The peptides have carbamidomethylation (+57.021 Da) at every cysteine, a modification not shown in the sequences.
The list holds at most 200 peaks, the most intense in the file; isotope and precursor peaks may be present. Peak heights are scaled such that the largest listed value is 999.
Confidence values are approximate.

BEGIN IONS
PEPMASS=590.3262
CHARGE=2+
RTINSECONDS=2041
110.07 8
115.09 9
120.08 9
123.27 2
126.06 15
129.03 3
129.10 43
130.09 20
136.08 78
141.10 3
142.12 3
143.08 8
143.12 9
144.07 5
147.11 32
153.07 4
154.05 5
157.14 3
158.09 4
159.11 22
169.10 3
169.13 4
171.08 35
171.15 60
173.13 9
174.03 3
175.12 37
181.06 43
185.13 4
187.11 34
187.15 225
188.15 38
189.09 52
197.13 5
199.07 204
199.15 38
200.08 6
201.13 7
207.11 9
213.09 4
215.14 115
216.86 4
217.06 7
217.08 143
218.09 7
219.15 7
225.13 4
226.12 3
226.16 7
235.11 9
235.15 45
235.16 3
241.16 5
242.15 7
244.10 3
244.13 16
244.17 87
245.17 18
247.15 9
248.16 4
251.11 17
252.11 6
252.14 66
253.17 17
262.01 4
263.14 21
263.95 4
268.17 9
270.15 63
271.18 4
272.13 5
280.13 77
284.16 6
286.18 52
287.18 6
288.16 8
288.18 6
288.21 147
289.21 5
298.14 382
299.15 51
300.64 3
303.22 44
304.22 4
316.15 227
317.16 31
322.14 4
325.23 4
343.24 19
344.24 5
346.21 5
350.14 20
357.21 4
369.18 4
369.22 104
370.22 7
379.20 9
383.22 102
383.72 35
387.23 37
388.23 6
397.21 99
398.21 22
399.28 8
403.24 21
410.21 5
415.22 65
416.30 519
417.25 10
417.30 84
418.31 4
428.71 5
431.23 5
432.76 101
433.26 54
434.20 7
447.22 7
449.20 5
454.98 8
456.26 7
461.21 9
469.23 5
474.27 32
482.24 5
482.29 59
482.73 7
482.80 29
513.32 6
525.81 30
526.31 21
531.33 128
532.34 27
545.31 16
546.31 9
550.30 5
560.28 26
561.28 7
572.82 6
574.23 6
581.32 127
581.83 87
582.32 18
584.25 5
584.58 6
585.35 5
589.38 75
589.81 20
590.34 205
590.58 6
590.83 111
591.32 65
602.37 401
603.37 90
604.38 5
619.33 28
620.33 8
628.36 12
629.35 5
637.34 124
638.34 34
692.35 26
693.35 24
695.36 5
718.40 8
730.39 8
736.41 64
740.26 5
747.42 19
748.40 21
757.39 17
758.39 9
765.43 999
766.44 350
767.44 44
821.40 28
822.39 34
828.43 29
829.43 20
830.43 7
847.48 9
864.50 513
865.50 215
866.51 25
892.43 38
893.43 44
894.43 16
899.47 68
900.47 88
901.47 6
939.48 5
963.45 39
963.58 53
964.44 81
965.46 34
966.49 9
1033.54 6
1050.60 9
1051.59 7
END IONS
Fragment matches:
y1-H2O 129.10
y1-NH3 130.09
Imm-Y 136.08
y1 147.11
int(SV-CO) 159.11
int(SV-H2O) 169.10
int(VV-CO) 171.15
int(SV) 187.11
a2 189.09
b2-H2O 199.07
int(VV) 199.15
b2-H2O M+1 200.08
int(YA-CO) 207.11
b2 217.08
b2 M+1 218.09
int(YA) 235.11
int(VY-CO) 235.15
int(VY) 263.14
int(SVV-H2O) 268.17
int(SVV) 286.18
int(SVV) M+1 287.18
a3 288.16
b3-H2O 298.14
b3-H2O M+1 299.15
y2 303.22
y2 M+1 304.22
b3 316.15
b3 M+1 317.16
int(YAD) 350.14
y6++ 383.22
y6++ M+1 383.72
a4 387.23
a4 M+1 388.23
b4-H2O 397.21
b4-H2O M+1 398.21
y3-NH3 399.28
b4 415.22
y3 416.30
y3 M+1 417.30
y7++ 432.76
y7++ M+1 433.26
int(ADIR) 456.26
y8++ 482.29
y8++ M+1 482.80
y4-H2O 513.32
y9++ 525.81
y9++ M+1 526.31
y4 531.33
b5-H2O 560.28
b5-H2O M+1 561.28
precursor-H2O++ 581.32
precursor-H2O++ M+1 581.83
precursor-H2O++ M+2 582.32
y5-NH3 585.35
y5 602.37
y5 M+1 603.37
y6-H2O 747.42
y6-NH3 748.40
y6 765.43
y6 M+1 766.44
y6 M+2 767.44
y7-NH3 847.48
y7 864.50
y7 M+1 865.50
y7 M+2 866.51
b9 1033.54
y9 1050.60
Suggested sequence: ESVVYADIRK (prob. 99%)
Modifications: none
Error: +7.0 ppm
Cleavages seen: 9 of 9
Precursor neutral mass: 1178.638 Da

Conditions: Taxon: Homo sapiens. Which fragmentation method? HCD.